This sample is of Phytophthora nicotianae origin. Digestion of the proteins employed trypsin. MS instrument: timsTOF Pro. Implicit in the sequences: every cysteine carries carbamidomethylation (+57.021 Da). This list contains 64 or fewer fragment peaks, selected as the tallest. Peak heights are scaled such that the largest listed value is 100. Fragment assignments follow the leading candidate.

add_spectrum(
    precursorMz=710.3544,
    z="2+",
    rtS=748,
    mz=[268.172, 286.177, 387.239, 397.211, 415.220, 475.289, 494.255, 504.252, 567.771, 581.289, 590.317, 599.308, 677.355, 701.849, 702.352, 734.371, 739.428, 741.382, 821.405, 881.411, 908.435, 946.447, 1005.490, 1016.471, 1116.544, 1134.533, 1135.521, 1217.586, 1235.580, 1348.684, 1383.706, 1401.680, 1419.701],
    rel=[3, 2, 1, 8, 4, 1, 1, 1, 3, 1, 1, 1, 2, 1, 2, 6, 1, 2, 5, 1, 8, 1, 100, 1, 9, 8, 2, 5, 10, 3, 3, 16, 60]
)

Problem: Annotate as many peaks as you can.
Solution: 1005.490 = y11, 1419.701 = prec, 1235.580 = y13, 397.211 = b4-H2O, 1134.533 = y12, 908.435 = y10, 734.371 = y8, 821.405 = y9, 415.220 = b4, 567.771 = y12^2+, 286.177 = b3, 677.355 = y7, 599.308 = b6, 590.317 = y6, 581.289 = b6-H2O, 475.289 = y5, 701.849 = prec-NH3^2+

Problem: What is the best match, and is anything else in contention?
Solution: ALTEPSSGSDAGSIK - almost certain, 99%